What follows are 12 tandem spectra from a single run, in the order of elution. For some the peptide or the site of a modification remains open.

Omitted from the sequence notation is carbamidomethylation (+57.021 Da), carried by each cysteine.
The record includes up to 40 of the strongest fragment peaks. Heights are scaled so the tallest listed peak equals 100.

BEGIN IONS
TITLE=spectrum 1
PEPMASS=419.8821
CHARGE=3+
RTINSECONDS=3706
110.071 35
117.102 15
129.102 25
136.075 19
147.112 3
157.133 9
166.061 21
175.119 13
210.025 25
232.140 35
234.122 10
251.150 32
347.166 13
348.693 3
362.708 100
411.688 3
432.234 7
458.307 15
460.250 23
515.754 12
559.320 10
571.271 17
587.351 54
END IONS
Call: VQGYNHVLN(deam)GR
Confidence: 99%
Precursor mass error: -1.4 ppm | Intensity explained: 36% | Observed mass: 1256.624 Da
Annotation:
175.119  y1
232.140  y2
347.166  y3
460.250  y4
559.320  y5
348.693  y6^2
515.754  y9^2
571.271  y10-NH3^2
110.071  imm(H)
136.075  imm(Y)

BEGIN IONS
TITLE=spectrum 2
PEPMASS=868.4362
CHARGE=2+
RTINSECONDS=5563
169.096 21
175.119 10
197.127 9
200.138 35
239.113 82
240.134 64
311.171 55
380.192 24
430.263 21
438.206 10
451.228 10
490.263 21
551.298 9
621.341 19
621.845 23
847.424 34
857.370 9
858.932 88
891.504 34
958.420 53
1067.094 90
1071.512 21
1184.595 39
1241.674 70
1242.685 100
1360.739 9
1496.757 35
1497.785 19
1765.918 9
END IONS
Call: HTAQILLTHDDLSDR as its M+1 isotope
Confidence: 90%
Intensity explained: 37% | Observed mass: 1734.858 Da (M+1 peak)
Annotation:
175.119  y1
490.263  y4
857.370  y7
958.420  y8
1071.512  y9
1184.595  y10
1496.757  y13
239.113  b2
438.206  b4
551.298  b5
858.932  precursor-H2O^2

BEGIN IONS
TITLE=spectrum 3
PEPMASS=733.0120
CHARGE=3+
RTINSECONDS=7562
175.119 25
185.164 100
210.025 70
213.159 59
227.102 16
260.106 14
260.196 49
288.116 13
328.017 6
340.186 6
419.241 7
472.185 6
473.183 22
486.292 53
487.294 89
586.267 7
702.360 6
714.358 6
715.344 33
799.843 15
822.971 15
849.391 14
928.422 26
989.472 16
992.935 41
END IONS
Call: VLESAVANAEHN(deam)EGADVDDLK
Confidence: 45%
Competing matches: VLESAVAN(deam)AEHNEGADVDDLK 35%
Observed mass: 2196.014 Da
Annotation (best match):
260.196  y2
799.843  y15^2
849.391  y16^2
928.422  y18^2
992.935  y19^2
213.159  b2
185.164  a2
288.116  internal-ESA

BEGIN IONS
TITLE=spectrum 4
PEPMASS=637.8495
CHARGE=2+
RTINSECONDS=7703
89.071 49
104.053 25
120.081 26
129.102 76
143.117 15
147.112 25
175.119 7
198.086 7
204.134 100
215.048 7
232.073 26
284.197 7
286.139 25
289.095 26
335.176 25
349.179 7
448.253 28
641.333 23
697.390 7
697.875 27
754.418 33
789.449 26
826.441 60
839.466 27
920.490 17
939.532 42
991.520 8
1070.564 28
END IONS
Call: NRIEALELMGK as its M+1 isotope
Confidence: 99%
Intensity explained: 53% | Observed mass: 1273.684 Da (M+1 peak)
Annotation:
147.112  y1
204.134  y2
335.176  y3
448.253  y4
697.390  b6
826.441  b7
939.532  b8
1070.564  b9
129.102  y1-H2O
104.053  imm(M)

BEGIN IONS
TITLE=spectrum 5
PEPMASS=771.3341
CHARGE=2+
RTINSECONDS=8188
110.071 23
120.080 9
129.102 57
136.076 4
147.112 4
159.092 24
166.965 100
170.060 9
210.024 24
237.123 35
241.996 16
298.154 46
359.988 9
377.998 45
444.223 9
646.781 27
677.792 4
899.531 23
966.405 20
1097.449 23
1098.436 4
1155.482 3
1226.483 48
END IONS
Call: WKEMGGWRDFND as its M+1 isotope
Confidence: 90%
Intensity explained: 32% | Observed mass: 1540.654 Da (M+1 peak)
Annotation:
966.405  y8
1097.449  y9
1226.483  y10
677.792  y11^2
444.223  b3
298.154  b2-NH3
120.080  imm(F)
159.092  imm(W)

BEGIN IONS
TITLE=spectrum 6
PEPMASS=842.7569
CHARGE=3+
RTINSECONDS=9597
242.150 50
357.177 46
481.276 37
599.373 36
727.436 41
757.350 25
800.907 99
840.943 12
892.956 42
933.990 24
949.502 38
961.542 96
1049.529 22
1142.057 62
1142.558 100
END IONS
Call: LQDATEWGKWYGQPHGAPELLK as its M+2 isotope
Confidence: 90%
Intensity explained: 69% | Observed mass: 2525.249 Da (M+2 peak)
Annotation:
599.373  y5
727.436  y7
961.542  y9
481.276  y9^2
840.943  y15^2
933.990  y16^2
1142.057  y20^2
242.150  b2
357.177  b3
1142.558  y20^2 isotope

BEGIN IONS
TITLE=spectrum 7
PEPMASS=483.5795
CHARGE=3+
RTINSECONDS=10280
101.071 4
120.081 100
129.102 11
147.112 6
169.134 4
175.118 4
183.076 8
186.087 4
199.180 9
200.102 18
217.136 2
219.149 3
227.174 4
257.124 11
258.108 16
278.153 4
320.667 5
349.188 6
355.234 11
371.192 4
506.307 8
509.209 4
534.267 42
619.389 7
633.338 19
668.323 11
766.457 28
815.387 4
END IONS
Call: GKMFGFFVGQAMK as its M+1 isotope
Confidence: 99%
Intensity explained: 68% | Observed mass: 1447.717 Da (M+1 peak)
Annotation:
147.112  y1
278.153  y2
349.188  y3
534.267  y5
633.338  y6
668.323  b6
815.387  b7
129.102  y1-H2O
186.087  internal-GQ
200.102  internal-QA
257.124  internal-GQA
101.071  imm(Q)
120.081  imm(F)

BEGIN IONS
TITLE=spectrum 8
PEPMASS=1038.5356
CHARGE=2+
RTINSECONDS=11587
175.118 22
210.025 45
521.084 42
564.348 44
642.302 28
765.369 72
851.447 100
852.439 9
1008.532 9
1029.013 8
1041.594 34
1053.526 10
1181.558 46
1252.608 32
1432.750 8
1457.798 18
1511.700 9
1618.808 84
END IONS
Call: CIRPDVLPDDTIDLLYR as its M+2 isotope
Confidence: 90%
Intensity explained: 27% | Observed mass: 2075.057 Da (M+2 peak)
Annotation:
175.118  y1
564.348  y4
1008.532  y8
1432.750  y12
642.302  b5
1181.558  b10
1029.013  precursor-NH3^2

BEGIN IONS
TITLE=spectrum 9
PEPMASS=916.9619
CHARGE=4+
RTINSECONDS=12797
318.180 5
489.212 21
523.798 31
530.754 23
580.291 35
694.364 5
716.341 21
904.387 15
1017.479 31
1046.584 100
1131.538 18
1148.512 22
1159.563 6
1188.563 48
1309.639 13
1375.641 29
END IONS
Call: GFLFPEHTYFHRVEPFEGANIEPAALEFTGIK as its M+1 isotope
Confidence: 60%
Observed mass: 3663.818 Da (M+1 peak)
Annotation:
694.364  y6
1046.584  y10
523.798  y10^2
318.180  b3
1131.538  b19^2
1188.563  b20^2
1309.639  b22^2

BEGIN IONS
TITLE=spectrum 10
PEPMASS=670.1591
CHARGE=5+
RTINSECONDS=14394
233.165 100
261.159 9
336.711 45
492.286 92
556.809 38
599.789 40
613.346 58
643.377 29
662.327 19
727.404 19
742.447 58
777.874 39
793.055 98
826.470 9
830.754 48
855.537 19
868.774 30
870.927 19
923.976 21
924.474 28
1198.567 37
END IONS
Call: VKGGVTTVLITEYHMFDEVIEPVDLRIDR as its M+2 isotope
Confidence: 85%
Intensity explained: 65% | Observed mass: 3345.759 Da (M+2 peak)
Annotation:
336.711  y5^2
492.286  y8^2
556.809  y9^2
613.346  y10^2
727.404  y12^2
923.976  y15^2
793.055  y19^3
830.754  y20^3
643.377  b7
742.447  b8
855.537  b9
924.474  y15^2 isotope

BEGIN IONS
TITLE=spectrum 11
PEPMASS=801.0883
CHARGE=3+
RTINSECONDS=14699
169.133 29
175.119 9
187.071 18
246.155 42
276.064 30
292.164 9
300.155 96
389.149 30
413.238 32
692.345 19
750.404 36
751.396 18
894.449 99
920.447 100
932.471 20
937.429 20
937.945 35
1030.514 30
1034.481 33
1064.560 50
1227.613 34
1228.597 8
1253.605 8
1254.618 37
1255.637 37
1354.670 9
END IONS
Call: DAIIVTTVSCIYGLGSPETYLK as its M+1 isotope
Confidence: 90%
Intensity explained: 41% | Observed mass: 2400.243 Da (M+1 peak)
Annotation:
750.404  y6
894.449  y8
1064.560  y10
1227.613  y11
187.071  b2
300.155  b3
413.238  b4

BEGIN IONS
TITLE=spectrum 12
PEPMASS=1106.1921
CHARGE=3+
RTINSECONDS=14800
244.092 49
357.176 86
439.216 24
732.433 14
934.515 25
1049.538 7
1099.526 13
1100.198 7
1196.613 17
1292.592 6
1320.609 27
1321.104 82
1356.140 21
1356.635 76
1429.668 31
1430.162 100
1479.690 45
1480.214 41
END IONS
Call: QDIVFAGGGEEEHWSQSFLFDAMGALSTKR as its M+3 isotope
Confidence: 75%
Competing matches: QDIVFAGGGEEEHWSQ(deam)SFLFDAMGALSTKR as its M+2 isotope 15%
Observed mass: 3315.554 Da (M+3 peak)
Annotation (best match):
732.433  y7
934.515  y9
1049.538  y10
1196.613  y11
1320.609  y24^2
1356.140  y25^2
1429.668  y26^2
244.092  b2
357.176  b3
439.216  b4-NH3
1099.526  precursor-NH3^3
1321.104  y24^2 isotope
1356.635  y25^2 isotope
1430.162  y26^2 isotope

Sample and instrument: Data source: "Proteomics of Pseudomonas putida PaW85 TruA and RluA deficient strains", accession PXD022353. The sample was prepared from Pseudomonas putida KT2440. Conditions of this sample: strain: PaW85 (KT2440 isogenic); material: whole cells; genotype: rluA deletion; medium: M9 glucose + casamino acids; time: mid-log phase. Cleavage enzyme: trypsin. The instrument in this experiment was LTQ Orbitrap XL.